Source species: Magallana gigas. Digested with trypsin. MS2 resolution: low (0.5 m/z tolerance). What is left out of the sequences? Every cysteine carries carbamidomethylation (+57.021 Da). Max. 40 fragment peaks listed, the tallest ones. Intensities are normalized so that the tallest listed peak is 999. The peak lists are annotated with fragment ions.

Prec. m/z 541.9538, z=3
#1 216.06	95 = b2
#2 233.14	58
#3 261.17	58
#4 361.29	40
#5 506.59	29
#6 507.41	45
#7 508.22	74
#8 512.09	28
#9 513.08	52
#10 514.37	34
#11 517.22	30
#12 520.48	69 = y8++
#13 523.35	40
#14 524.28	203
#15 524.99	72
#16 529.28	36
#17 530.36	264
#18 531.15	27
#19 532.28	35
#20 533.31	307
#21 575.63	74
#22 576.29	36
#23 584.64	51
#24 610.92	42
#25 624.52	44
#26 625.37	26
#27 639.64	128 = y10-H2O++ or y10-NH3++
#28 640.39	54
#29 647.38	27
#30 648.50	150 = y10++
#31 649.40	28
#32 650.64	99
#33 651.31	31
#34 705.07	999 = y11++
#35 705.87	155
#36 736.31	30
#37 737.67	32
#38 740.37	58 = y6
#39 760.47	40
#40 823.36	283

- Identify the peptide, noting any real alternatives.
  SQLQQWLDLHLDK
Estimated confidence: 0.99